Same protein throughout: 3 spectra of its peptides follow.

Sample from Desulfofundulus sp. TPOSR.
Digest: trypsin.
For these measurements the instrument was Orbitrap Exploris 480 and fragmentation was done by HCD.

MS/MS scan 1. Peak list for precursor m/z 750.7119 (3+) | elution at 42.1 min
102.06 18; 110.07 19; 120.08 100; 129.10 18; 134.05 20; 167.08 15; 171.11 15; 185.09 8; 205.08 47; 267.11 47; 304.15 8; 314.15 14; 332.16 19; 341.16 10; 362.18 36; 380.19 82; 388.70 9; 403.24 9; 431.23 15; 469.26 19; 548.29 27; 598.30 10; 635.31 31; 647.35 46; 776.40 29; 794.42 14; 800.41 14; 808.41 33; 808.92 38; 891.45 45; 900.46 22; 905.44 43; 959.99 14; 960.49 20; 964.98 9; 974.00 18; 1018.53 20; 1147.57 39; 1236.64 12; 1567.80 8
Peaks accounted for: immonium E (102.06), immonium H (110.07), immonium F (120.08), y1+ (134.05), internal PS-H2O (167.08), internal AV (171.11), internal PS (185.09), y2+ (205.08), b2+ (267.11), y3+ (304.15), internal PSF-H2O (314.15), internal PSF (332.16), internal GPW (341.16), b3-H2O+ (362.18), b3+ (380.19), b7++ (388.70), internal PSFV (431.23), internal KGPW (469.26), b5+ (548.29), y6+ (635.31), b6+ (647.35), b7+ (776.40), b14++ (808.41), b14++ isotope (808.92), b16-H2O++ (891.45), b16++ (900.46), b8+ (905.44), b17-H2O++ (964.98), b17++ (974.00), b9+ (1018.53), b10+ (1147.57)
Potential peptides:
  HEIPAVEELEKGPWPSFVAD (99%)

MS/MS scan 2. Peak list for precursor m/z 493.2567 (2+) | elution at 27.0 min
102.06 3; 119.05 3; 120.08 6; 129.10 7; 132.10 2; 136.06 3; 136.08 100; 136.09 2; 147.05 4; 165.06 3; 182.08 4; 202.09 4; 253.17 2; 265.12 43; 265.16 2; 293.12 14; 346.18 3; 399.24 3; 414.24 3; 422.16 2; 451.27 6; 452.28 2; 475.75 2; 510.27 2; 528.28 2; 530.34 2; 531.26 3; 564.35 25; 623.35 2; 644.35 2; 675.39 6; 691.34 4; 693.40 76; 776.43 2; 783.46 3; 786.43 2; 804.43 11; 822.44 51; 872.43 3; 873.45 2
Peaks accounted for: immonium E (102.06), immonium Y (136.08), y1+ (182.08), a2+ (265.12), b2+ (293.12), b5++ (346.18), b3+ (422.16), y3+ (451.27), internal EELR (528.28), y4+ (564.35), y5-H2O+ (675.39), b5+ (691.34), y5+ (693.40), a6+ (776.43), b6+ (804.43), y6+ (822.44)
Potential peptides:
  YEELRIY (99%)

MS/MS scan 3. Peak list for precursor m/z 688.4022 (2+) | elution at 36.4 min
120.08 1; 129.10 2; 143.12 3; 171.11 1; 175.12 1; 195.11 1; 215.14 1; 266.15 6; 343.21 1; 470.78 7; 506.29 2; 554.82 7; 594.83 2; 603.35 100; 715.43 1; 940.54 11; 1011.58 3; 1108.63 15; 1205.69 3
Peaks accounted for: a2+ (143.12), b2+ (171.11), y1+ (175.12), internal PP (195.11), internal PPA (266.15), y3+ (343.21), y8++ (470.78), y9++ (506.29), y10++ (554.82), y11-NH3++ (594.83), y11++ (603.35), y6+ (715.43), y8+ (940.54), y9+ (1011.58), y10+ (1108.63), y11+ (1205.69)
Potential peptides:
  GLPPAPQMIKAPR (99%)

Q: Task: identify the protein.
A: Dissimilatory sulfite reductase alpha subunit (SAMN02745219_00872, A0A1M6D9M2, Desulfofundulus thermosubterraneus).

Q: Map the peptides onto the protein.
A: YEELRIY (13-19), HEIPAVEELEKGPWPSFVAD (39-58), GLPPAPQMIKAPR (430-442).

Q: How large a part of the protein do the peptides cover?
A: Of the 471 residues in the protein, the peptides cover 40, or 8%.